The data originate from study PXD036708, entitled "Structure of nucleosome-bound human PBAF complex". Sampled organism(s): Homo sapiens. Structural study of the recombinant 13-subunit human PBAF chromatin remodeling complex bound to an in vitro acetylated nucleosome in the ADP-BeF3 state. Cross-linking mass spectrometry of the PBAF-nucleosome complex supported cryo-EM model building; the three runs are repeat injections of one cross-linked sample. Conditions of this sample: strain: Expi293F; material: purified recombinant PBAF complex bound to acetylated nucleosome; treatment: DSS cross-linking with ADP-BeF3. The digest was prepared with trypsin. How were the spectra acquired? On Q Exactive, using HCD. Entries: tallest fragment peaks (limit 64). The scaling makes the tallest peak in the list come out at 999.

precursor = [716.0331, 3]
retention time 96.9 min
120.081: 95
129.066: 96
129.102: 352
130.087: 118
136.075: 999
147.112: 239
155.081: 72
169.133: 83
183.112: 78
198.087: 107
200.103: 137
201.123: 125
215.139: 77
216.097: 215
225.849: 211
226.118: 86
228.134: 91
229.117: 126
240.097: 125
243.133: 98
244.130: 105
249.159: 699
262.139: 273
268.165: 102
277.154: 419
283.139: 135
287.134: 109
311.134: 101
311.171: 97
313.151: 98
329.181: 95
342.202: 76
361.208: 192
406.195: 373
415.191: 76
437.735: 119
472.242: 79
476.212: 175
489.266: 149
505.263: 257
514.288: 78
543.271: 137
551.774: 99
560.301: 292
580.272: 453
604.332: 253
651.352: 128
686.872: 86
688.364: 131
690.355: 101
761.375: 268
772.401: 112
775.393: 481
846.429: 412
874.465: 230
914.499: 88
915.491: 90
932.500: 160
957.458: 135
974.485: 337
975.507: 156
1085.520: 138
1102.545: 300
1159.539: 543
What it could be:
1. (+57.02)-VSSYPVALIPGQFQEYYK: 0.35
Observed mass: 2145.077 Da
Matched peaks: 120.081 imm(F), 129.102 a1, 130.087 y1-NH3, 136.075 imm(Y), 147.112 y1, 226.118 b2-H2O, 244.130 b2, 268.165 int(PVA), 283.139 int(PGQ), 313.151 b3-H2O, 476.212 b4-H2O, 580.272 y9++, 761.375 b7, 874.465 b8, 1159.539 y9